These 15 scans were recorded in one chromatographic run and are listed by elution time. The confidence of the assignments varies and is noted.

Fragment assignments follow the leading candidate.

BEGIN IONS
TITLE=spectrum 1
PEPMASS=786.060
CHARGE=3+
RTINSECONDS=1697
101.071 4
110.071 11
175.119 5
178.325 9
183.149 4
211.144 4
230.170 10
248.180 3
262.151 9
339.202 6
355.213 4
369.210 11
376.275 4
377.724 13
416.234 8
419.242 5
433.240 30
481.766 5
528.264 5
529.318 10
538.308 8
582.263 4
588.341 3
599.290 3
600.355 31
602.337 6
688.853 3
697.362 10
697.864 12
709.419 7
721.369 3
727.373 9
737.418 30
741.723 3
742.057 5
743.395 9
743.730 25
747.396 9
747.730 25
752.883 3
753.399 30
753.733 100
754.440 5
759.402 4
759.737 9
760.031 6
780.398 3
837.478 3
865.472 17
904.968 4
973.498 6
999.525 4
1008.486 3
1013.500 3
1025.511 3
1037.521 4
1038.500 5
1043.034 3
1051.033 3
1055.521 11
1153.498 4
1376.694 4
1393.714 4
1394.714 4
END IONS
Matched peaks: 175.119: y1 +R, 262.151: y2 +S, 1153.498: y10, 416.234: b2 +(tmt)-GE, 529.318: b3 +I, 600.355: b4 +A, 737.418: b5 +H, 369.210: b5(2+), 865.472: b6 +Q, 433.240: b6(2+), 481.766: b7(2+) +P, 538.308: b8(2+) +L, 602.337: b9(2+) +Q, 1055.521: y10-98, 528.264: y10-98(2+), 1393.714: y13-98, 697.362: y13-98(2+), 709.419: a5, 837.478: a6, 753.399: prec-98(3+), 183.149: PL-28 internal, 211.144: PL internal, 339.202: QPL internal, 101.071: imm Q, 110.071: imm H, 230.170: tag ion, 697.864: y13-98(2+)+i, 1394.714: y13-98+i
ID: (tmt)-GEIAHQPLQPTGPSS(ph)RESR
Confidence in the match: about even, 40%
Could also be: (tmt)-GEIAHQPLQPTGPS(ph)SRESR, less likely, 35%; (tmt)-GEIAHQPLQPT(ph)GPSSRESR, less likely, 20%

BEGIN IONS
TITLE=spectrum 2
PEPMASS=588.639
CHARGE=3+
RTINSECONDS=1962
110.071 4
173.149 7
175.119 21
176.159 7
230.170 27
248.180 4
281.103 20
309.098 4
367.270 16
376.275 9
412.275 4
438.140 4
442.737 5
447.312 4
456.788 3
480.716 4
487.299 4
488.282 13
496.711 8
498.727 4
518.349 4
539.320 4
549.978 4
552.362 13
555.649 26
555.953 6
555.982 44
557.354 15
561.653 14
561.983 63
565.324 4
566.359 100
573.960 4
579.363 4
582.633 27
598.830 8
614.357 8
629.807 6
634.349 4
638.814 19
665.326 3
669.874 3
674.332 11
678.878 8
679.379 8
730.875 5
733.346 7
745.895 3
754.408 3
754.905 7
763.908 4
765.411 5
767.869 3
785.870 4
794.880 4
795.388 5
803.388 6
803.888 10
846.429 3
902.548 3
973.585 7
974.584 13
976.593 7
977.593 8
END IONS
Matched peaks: -
ID: unidentified

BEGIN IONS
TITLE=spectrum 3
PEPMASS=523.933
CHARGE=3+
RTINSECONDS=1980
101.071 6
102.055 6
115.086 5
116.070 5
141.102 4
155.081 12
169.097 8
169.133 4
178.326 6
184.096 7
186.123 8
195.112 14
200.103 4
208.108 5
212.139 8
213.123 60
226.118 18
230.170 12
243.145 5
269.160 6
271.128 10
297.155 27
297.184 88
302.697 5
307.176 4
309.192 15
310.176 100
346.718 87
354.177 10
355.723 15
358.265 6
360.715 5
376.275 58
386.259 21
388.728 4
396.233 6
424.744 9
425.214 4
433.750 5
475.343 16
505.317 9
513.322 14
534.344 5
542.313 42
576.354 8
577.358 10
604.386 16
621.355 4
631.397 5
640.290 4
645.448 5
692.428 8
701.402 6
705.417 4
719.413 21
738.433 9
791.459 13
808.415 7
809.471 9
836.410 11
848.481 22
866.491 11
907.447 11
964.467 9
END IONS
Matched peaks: 116.070: y1 +P, 213.123: y2 +P, 310.176: y3 +P, 386.259: b2 +(tmt)-GV, 640.290: b4 +SS(ph), 836.410: b6 +PV, 907.447: b7 +A, 964.467: b8 +G, 195.112: y2-18, 542.313: b4-98, 738.433: b6-98, 809.471: b7-98, 866.491: b8-98, 358.265: a2, 808.415: a6, 226.118: AGP internal, 297.155: PAQ internal, 354.177: GPAQ internal, 101.071: imm Q, 230.170: tag ion
ID: (tmt)-GVSS(ph)PVAGPAQPPP
Confidence in the match: highly likely, 85%
Could also be: (tmt)-GVS(ph)SPVAGPAQPPP, less likely, 15%
Modified residues: a TMT 6/10/11-plex tag on the N-terminus and phosphorylation on S4
Chemical formula: C64[13C]4H110N16[15N]O23P

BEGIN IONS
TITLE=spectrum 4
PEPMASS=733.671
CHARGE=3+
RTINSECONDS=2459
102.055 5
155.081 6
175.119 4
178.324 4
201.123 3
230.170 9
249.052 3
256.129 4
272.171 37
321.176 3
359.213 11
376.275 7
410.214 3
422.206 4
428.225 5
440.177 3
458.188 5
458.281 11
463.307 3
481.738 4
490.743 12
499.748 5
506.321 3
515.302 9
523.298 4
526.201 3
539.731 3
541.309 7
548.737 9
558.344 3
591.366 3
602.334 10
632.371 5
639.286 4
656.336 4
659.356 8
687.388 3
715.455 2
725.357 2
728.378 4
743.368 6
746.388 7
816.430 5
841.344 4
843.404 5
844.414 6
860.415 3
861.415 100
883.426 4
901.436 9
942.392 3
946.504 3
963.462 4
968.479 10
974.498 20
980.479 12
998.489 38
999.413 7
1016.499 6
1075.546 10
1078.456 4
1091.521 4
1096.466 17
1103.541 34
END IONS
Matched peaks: 175.119: y1 +R, 272.171: y2 +P, 526.201: y4 +SS(ph), 639.286: y5 +L, 841.344: y7 +SD, 942.392: y8 +T, 999.413: y9 +G, 1096.466: y10 +P, 548.737: y10(2+), 359.213: b1 +(tmt)-E, 458.281: b2 +V, 515.302: b3 +G, 602.334: b4 +S, 659.356: b5 +G, 746.388: b6 +S, 861.415: b7 +N(deam), 974.498: b8 +L, 1103.541: b9 +E, 428.225: y4-98, 541.309: y5-98, 656.336: y6-98, 743.368: y7-98, 844.414: y8-98, 901.436: y9-98, 998.489: y10-98, 1078.456: y10-18, 499.748: y10-98(2+), 539.731: y10-18(2+), 728.378: b6-18, 843.404: b7-18, 946.504: a8, 1075.546: a9, 155.081: PG internal, 201.123: LS internal, 256.129: PGT internal, 458.188: PGTSD internal, 102.055: imm E, 230.170: tag ion
ID: (tmt)-EVGSGSN(deam)LEPGTSDLSS(ph)PR
Confidence in the match: highly likely, 90%
Modified residues: a TMT 6/10/11-plex tag on the N-terminus, deamidation on N7 and phosphorylation on S17
Chemical formula: C84[13C]4H145N23[15N]O39P

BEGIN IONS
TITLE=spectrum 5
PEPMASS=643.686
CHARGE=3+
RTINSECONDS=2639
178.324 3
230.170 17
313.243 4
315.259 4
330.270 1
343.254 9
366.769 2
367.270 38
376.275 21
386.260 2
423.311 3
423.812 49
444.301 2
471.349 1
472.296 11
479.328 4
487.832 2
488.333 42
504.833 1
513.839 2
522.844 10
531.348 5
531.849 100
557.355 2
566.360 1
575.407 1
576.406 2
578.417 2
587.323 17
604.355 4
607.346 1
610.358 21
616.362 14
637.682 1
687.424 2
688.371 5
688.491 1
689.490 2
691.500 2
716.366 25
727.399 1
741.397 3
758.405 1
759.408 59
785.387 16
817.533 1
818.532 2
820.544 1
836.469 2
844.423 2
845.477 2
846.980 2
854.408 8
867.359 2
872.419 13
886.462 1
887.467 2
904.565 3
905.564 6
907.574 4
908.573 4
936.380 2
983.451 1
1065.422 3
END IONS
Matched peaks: 376.275: y1 +K(tmt), 367.270: y2(2+) +K(tmt), 423.812: y3(2+) +L, 488.333: y4(2+) +E, 531.849: y5(2+) +S, 607.346: y6(2+) +C(triox), 343.254: b1 +(tmt)-L, 472.296: b2 +E, 587.323: b3 +D, 716.366: b4 +E, 867.359: b5 +C(triox), 479.328: y4-18(2+), 522.844: y5-18(2+), 785.387: y9-17(2+), 936.380: b6-18, 1065.422: b7-18, 315.259: a1, 444.301: a2, 688.371: a4, 637.682: prec-18(3+), 471.349: LK(tmt) internal, 687.424: SELK(tmt) internal, 230.170: tag ion
ID: (tmt)-LEDEC(triox)SELK(tmt)K(tmt)
Confidence in the match: highly likely, 90%
Modified residues: a TMT 6/10/11-plex tag on the N-terminus, trioxidation on C5, a TMT 6/10/11-plex tag on K9 and a TMT 6/10/11-plex tag on K10
Chemical formula: C73[13C]12H144N15[15N]3O29S

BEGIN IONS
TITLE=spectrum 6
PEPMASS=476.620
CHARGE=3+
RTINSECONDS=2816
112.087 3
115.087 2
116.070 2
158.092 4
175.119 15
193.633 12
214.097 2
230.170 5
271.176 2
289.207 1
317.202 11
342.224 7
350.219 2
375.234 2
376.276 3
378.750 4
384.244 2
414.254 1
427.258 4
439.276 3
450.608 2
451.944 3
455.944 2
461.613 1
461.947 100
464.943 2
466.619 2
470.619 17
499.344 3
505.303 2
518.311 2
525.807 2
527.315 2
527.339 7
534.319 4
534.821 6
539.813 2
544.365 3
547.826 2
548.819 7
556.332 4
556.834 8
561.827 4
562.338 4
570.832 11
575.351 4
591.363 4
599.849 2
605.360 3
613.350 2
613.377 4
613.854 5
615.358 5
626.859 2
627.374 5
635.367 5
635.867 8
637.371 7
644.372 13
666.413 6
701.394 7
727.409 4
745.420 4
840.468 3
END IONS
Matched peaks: 175.119: y1 +R, 375.234: y3 +SL, 575.351: y5 +LS, 644.372: y6 +S(-h2o), 745.420: y7 +T, 556.332: y10(2+) +PLR, 317.202: b1 +(tmt)-S, 414.254: b2 +P, 527.339: b3 +L, 342.224: b4(2+) +R, 427.258: b6(2+) +TS(-h2o), 527.315: b8(2+) +LS, 570.832: b9(2+) +S, 627.374: b10(2+) +L, 158.092: y1-17, 271.176: y2-17, 727.409: y7-18, 666.413: b4-17, 518.311: b8-18(2+), 561.827: b9-18(2+), 289.207: a1, 499.344: a3, 470.619: prec-18(3+), 112.087: imm R-17, 230.170: tag ion
ID: (tmt)-SPLRTS(-h2o)LSSLR
Confidence in the match: highly likely, 85%
Modified residues: a TMT 6/10/11-plex tag on the N-terminus and dehydration on S6
Chemical formula: C59[13C]4H111N18[15N]O18

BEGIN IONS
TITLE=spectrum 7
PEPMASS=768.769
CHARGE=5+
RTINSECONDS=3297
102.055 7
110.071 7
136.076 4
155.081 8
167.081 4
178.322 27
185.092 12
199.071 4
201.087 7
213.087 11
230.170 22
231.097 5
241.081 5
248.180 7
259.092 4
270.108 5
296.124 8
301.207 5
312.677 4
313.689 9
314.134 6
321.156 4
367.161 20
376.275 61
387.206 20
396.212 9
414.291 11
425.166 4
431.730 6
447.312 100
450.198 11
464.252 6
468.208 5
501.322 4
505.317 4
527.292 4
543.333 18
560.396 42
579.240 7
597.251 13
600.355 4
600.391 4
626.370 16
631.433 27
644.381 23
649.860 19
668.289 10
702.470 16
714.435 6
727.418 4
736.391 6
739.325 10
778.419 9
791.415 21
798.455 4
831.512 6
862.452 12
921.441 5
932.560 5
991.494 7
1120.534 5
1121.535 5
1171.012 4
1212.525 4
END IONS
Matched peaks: 376.275: y1 +K(tmt), 447.312: y2 +A, 560.396: y3 +L, 631.433: y4 +A, 702.470: y5 +A, 831.512: y6 +E, 932.560: y7 +T, 649.860: y11(2+), 301.207: b1 +(tmt)-A, 414.291: b2 +L, 543.333: b3 +E, 644.381: b4 +T, 791.415: b5 +M(ox), 862.452: b6 +A, 991.494: b7 +E, 1120.534: b8 +Q(deam), 626.370: b4-18, 727.418: b5-64, 798.455: b6-64, 921.441: b15-98(2+), 1212.525: b20-17(2+), 155.081: PG internal, 167.081: SP-18 internal, 185.092: SP internal, 201.087: AE internal, 213.087: PD internal, 231.097: ET internal, 241.081: EQ(deam)-18 internal, 259.092: EQ(deam) internal, 270.108: GPD internal, 296.124: PDT-18 internal, 314.134: PDT internal, 367.161: PGPD internal, 468.208: PGPDT internal, 597.251: PGPDTE internal, 102.055: imm E, 110.071: imm H, 230.170: tag ion, 1121.535: b8+i
ID: (tmt)-ALETM(ox)AEQ(deam)T(ph)TDVVHSPSTDTTPGPDTEAALAK(tmt)
Confidence in the match: about even, 60%
Could also be: (tmt)-ALETM(ox)AEQTTDVVHS(ph)PSTDTTPGPDTEAALAK(tmt) as its M+1 isotope, less likely, 15%; (tmt)-ALETM(ox)AEQTTDVVHSPSTDTT(ph)PGPDTEAALAK(tmt) as its M+1 isotope, less likely, 5%

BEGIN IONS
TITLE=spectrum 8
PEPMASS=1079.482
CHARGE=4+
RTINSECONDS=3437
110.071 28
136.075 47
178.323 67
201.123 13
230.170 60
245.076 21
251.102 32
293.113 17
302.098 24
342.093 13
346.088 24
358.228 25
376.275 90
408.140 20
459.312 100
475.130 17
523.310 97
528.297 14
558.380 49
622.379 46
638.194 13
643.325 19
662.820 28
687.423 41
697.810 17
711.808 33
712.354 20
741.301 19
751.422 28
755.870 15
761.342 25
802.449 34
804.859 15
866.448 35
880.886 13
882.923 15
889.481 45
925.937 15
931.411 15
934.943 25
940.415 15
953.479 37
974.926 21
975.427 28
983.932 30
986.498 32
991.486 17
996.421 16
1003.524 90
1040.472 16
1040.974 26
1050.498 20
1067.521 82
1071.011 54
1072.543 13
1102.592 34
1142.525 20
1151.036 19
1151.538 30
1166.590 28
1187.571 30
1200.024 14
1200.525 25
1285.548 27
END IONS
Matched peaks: 376.275: y1 +K(tmt), 523.310: y2 +M(ox), 622.379: y3 +V, 751.422: y4 +E, 866.448: y5 +D, 953.479: y6 +S, 1067.521: y7 +N, 1166.590: y8 +V, 358.228: b1 +(tmt)-Q, 741.301: b4 +TS(ph)D, 1285.548: b10, 711.808: b11(2+) +H, 761.342: b12(2+) +V, 804.859: b13(2+) +S, 1200.024: b21(2+), 459.312: y2-64, 558.380: y3-64, 687.423: y4-64, 802.449: y5-64, 889.481: y6-64, 1003.524: y7-64, 1050.498: y7-17, 1102.592: y8-64, 1200.525: y19-18(2+), 528.297: b3-98, 643.325: b4-98, 996.421: b7-18, 1072.543: b9-98, 1187.571: b10-98, 662.820: b11-98(2+), 712.354: b12-98(2+), 755.870: b13-98(2+), 940.415: b16-18(2+), 983.932: b17-18(2+), 1040.472: b18-18(2+), 1040.974: b18-17(2+), 1151.036: b21-98(2+), 201.123: SL internal, 245.076: ED internal, 293.113: YE internal, 302.098: GED internal, 346.088: DDD internal, 408.140: EDY internal, 475.130: EDDD internal, 110.071: imm H, 136.075: imm Y, 230.170: tag ion, 1151.538: b21-98(2+)+i
ID: (tmt)-QTS(ph)DSSVGVN(deam)HVSSTTSLGEDYEDDDLVNSDEVM(ox)K(tmt)
Confidence in the match: highly likely, 90%
Modified residues: a TMT 6/10/11-plex tag on the N-terminus, phosphorylation on S3, deamidation on N10, oxidation on M34 and a TMT 6/10/11-plex tag on K35
Chemical formula: C168[13C]8H279N42[15N]2O77PS

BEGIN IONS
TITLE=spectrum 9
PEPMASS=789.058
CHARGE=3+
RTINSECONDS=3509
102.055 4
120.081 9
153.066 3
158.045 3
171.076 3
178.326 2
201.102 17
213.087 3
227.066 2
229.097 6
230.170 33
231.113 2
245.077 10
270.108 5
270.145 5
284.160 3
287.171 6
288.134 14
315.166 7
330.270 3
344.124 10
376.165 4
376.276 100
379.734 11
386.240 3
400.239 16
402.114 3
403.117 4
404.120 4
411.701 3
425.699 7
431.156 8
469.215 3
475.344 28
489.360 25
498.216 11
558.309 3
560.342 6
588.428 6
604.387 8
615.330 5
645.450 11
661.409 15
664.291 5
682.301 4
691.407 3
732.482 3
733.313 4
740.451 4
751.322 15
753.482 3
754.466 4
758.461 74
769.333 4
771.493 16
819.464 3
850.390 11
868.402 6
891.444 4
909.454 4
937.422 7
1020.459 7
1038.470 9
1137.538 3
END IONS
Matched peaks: 376.276: y1 +K(tmt), 489.360: y2 +L, 604.387: y3 +D, 661.409: y4 +G, 758.461: y5 +P, 379.734: y5(2+), 498.216: b2 +(tmt)-ST(ph), 682.301: b4 +PS, 769.333: b5 +S, 868.402: b6 +V, 740.451: y5-18, 400.239: b2-98, 664.291: b4-18, 751.322: b5-18, 850.390: b6-18, 937.422: b7-18, 1038.470: b8-18, 1137.538: b9-18, 270.108: PGD internal, 230.170: tag ion
ID: (tmt)-ST(ph)PSSVSTVSTIC(mmts)PGDLK(tmt) as its M+2 isotope
Confidence in the match: highly likely, 90%
Could also be: (tmt)-S(ph)TPSSVSTVSTIC(mmts)PGDLK(tmt) as its M+2 isotope, less likely, 5%
Modified residues: a TMT 6/10/11-plex tag on the N-terminus, phosphorylation on T2, methylthio (MMTS) blocking on C13 and a TMT 6/10/11-plex tag on K18
Chemical formula: C91[13C]8H170N21[15N]2O36PS2

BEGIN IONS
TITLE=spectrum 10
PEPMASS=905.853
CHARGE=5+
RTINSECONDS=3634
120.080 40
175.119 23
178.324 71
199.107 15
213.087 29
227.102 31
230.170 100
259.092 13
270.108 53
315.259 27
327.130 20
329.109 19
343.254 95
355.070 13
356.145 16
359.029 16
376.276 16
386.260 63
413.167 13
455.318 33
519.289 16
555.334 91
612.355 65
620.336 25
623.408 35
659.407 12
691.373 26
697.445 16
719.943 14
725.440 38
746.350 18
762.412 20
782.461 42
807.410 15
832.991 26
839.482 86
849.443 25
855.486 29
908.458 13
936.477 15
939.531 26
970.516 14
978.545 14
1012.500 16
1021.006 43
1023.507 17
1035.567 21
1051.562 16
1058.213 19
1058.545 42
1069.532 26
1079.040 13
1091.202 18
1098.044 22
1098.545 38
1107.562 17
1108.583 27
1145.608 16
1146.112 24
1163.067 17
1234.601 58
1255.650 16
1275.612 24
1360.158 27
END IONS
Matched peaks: 175.119: y1 +R, 519.289: y5, 620.336: y6 +T, 691.373: y7 +A, 762.412: y8 +A, 849.443: y9 +S, 936.477: y10 +S, 1023.507: y11 +S, 1234.601: y13 +PN, 343.254: b1 +(tmt)-L, 555.334: b3 +PN(deam), 612.355: b4 +G, 725.440: b5 +L, 782.461: b6 +G, 839.482: b7 +G, 1021.006: y20-98(2+), 1069.532: y21-98(2+), 1098.044: y22-98(2+), 1275.612: y25-98(2+), 315.259: a1, 697.445: a5, 199.107: PE-28 internal, 213.087: PN(deam) internal, 227.102: PE internal, 259.092: EE internal, 270.108: PN(deam)G internal, 356.145: PEE internal, 413.167: PEEG internal, 455.318: PK(tmt) internal, 623.408: PK(tmt)PA internal, 659.407: GFPK(tmt) internal, 120.080: imm F, 230.170: tag ion, 1098.545: y22-98(2+)+i
ID: (tmt)-LPN(deam)GLGGPNGFPK(tmt)PAPEEGPPELNRQS(ph)PNSSSAATSVASR as its M+1 isotope
Confidence in the match: highly likely, 90%
Modified residues: a TMT 6/10/11-plex tag on the N-terminus, deamidation on N3, a TMT 6/10/11-plex tag on K13 and phosphorylation on S27
Chemical formula: C186[13C]8H310N53[15N]2O67P

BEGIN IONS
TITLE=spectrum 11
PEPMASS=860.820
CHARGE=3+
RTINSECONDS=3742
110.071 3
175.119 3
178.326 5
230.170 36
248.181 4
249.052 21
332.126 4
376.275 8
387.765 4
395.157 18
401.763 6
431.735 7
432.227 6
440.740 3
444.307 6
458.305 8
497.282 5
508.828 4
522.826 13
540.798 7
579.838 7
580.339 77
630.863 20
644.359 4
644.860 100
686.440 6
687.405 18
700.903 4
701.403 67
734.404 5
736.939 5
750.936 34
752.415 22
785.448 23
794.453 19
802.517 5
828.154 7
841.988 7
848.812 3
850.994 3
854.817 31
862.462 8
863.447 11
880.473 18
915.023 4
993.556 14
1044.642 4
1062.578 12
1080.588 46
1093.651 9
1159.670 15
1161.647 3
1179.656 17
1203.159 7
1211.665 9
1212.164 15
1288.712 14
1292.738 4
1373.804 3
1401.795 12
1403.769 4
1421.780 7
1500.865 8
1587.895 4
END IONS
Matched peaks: -
ID: unassigned

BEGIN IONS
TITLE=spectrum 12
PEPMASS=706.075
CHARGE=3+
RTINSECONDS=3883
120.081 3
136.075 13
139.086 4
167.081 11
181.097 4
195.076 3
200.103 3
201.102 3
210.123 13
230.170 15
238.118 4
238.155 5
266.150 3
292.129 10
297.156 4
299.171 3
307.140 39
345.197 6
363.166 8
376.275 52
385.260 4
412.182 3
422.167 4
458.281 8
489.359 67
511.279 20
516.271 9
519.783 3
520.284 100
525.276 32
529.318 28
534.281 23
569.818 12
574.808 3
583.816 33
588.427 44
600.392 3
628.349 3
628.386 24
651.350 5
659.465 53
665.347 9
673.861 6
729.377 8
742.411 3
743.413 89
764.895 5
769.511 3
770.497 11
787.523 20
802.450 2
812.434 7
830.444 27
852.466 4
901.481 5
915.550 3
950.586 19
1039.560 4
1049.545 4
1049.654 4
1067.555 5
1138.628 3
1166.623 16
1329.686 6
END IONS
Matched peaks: 376.275: y1 +K(tmt), 489.359: y2 +I, 588.427: y3 +V, 659.465: y4 +A, 787.523: y5 +Q, 950.586: y6 +Y, 1049.654: y7 +V, 345.197: b1 +(tmt)-D, 458.281: b2 +L, 529.318: b3 +A, 628.386: b4 +V, 743.413: b5 +D, 830.444: b6 +S, 901.481: b7 +A, 1067.555: b9 +S(-h2o)P, 1166.623: b10 +V, 1329.686: b11 +Y, 770.497: y5-17, 812.434: b6-18, 1049.545: b9-18, 600.392: a4, 802.450: a6, 1039.560: a9, 1138.628: a10, 139.086: S(-h2o)P-28 internal, 167.081: S(-h2o)P internal, 200.103: QA internal, 238.118: AS(-h2o)P internal, 266.150: S(-h2o)PV internal, 292.129: YQ internal, 299.171: QAV internal, 363.166: YQA internal, 136.075: imm Y, 230.170: tag ion
ID: (tmt)-DLAVDSAS(-h2o)PVYQAVIK(tmt)
Confidence in the match: highly likely, 85%
Modified residues: a TMT 6/10/11-plex tag on the N-terminus, dehydration on S8 and a TMT 6/10/11-plex tag on K16
Chemical formula: C91[13C]8H160N20[15N]2O28

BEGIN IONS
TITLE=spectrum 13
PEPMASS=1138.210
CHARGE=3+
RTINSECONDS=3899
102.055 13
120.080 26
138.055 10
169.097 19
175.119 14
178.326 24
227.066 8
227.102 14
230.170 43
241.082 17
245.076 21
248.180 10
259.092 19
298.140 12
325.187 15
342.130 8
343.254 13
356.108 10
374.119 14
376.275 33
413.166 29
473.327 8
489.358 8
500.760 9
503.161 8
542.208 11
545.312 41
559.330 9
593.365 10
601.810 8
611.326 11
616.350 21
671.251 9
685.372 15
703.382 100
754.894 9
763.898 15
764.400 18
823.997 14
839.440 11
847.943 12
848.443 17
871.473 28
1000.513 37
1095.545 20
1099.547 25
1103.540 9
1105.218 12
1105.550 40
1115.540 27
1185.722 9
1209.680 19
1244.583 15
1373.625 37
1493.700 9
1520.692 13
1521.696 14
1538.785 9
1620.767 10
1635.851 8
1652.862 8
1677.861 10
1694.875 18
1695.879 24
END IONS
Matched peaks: 175.119: y1 +R, 559.330: y4 +VRE, 343.254: b1 +(tmt)-L, 545.312: b3 +SD, 616.350: b4 +A, 703.382: b5 +S, 871.473: b7 +PA, 1000.513: b8 +E, 1115.540: b9 +D, 1244.583: b10 +E, 1373.625: b11 +Q(deam), 1520.692: b12 +F, 1103.540: y10-98, 601.810: y11-98(2+), 763.898: y14-98(2+), 1694.875: y16-98, 847.943: y16-98(2+), 685.372: b5-18, 1105.218: prec-98(3+), 169.097: PA internal, 227.066: ED-18 internal, 241.082: EQ(deam)-18 internal, 245.076: ED internal, 259.092: EQ(deam) internal, 298.140: PAE internal, 325.187: PLN internal, 356.108: EDE-18 internal, 374.119: EDE internal, 413.166: PAED internal, 503.161: EDEQ(deam) internal, 542.208: PAEDE internal, 671.251: PAEDEQ(deam) internal, 102.055: imm E, 120.080: imm F, 230.170: tag ion, 764.400: y14-98(2+)+i, 848.443: y16-98(2+)+i, 1105.550: prec-98(3+)+i, 1521.696: b12+i, 1695.879: y16-98+i
ID: (tmt)-LSDASPAEDEQ(deam)FVPAPLNVAET(ph)SSSVRER as its M+1 isotope
Confidence in the match: about even, 50%
Could also be: (tmt)-LSDASPAEDEQFVPAPLNVAETSSS(ph)VRER as its M+2 isotope, less likely, 15%; (tmt)-LSDASPAEDEQFVPAPLNVAETS(ph)SSVRER as its M+2 isotope, less likely, 10%; (tmt)-LSDASPAEDEQFVPAPLNVAETSS(ph)SVRER as its M+2 isotope, less likely, 10%

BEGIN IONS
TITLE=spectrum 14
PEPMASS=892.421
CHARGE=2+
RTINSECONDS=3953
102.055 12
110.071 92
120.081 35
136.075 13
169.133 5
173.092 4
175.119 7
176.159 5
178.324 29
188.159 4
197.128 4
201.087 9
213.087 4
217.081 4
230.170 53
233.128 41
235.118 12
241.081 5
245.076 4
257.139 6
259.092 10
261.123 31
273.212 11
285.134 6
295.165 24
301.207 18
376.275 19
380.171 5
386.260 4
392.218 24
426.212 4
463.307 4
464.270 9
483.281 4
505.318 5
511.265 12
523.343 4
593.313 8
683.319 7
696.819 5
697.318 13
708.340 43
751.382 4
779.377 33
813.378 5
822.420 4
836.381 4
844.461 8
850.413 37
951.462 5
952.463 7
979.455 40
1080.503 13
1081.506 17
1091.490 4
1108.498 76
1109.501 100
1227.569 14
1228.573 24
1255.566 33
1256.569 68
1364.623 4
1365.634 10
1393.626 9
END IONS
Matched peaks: 295.165: y2 +YI, 392.218: y3 +P, 301.207: b1 +(tmt)-A, 464.270: b2 +Y, 593.313: b3 +E, 708.340: b4 +D, 779.377: b5 +A, 850.413: b6 +A, 979.455: b7 +E, 1108.498: b8 +E, 1255.566: b9 +F, 696.819: b10(2+) +H, 511.265: y4-18, 273.212: a1, 751.382: a5, 822.420: a6, 951.462: a7, 1080.503: a8, 1227.569: a9, 173.092: AE-28 internal, 201.087: AE internal, 217.081: ED-28 internal, 233.128: PY-28 internal, 235.118: HP internal, 241.081: EE-18 internal, 245.076: ED internal, 257.139: FH-28 internal, 259.092: EE internal, 261.123: PY internal, 285.134: FH internal, 102.055: imm E, 110.071: imm H, 120.081: imm F, 136.075: imm Y, 230.170: tag ion, 1081.506: a8+i, 1109.501: b8+i
ID: (tmt)-AYEDAAEEFHPYI
Confidence in the match: almost certain, 99%
Modified residues: a TMT 6/10/11-plex tag on the N-terminus
Chemical formula: C80[13C]4H115N16[15N]O26

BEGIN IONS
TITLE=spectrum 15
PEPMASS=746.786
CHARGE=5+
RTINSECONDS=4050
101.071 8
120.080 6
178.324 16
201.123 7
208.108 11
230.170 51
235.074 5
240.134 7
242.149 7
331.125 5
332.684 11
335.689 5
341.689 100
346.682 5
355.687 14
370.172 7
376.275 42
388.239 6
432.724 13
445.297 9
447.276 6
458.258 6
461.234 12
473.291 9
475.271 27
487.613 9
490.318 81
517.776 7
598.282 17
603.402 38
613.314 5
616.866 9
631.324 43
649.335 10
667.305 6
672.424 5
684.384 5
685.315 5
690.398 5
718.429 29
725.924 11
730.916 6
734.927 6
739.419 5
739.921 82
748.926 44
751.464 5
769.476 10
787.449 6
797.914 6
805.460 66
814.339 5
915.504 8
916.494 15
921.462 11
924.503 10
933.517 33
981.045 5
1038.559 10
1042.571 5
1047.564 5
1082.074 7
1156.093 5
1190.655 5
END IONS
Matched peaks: 376.275: y1 +K(tmt), 490.318: y2 +N, 603.402: y3 +L, 718.429: y4 +D, 805.460: y5 +S, 933.517: y6 +Q, 1190.655: y9 +GSL, 388.239: b2 +(tmt)-TG, 475.271: b3 +S, 797.914: b12(2+), 473.291: y2-17, 787.449: y5-18, 915.504: y6-18, 916.494: y6-17, 458.258: y6-18(2+), 631.324: b5-98, 748.926: b12-98(2+), 1047.564: b18-98(2+), 447.276: a3, 201.123: LS internal, 235.074: SM(ox) internal, 242.149: QL internal, 331.125: QSD internal, 370.172: PGSQ internal, 445.297: SK(tmt) internal, 598.282: PGSQLD internal, 769.476: PGGLSK(tmt) internal, 101.071: imm Q, 230.170: tag ion
ID: (tmt)-TGSSS(ph)PPGGLSK(tmt)PGSQLDSM(ox)LGSLQSDLNK(tmt) as its M+1 isotope
Confidence in the match: about even, 50%
Could also be: (tmt)-TGSS(ph)SPPGGLSK(tmt)PGSQLDSM(ox)LGSLQSDLNK(tmt) as its M+1 isotope, less likely, 25%; (tmt)-TGSSSPPGGLS(ph)K(tmt)PGSQLDSM(ox)LGSLQSDLNK(tmt) as its M+1 isotope, less likely, 15%

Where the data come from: Sample source (organism): Mus musculus. Sample conditions: strain: C57BL/6J; material: quadriceps muscle; extract: TiO2 phosphopeptide enrichment (acetyl-lysine flow-through); sex: female; mixed groups: young, aged, aged + Corylin, pooled reference. For digestion, trypsin was used. Measured on Orbitrap Fusion Lumos.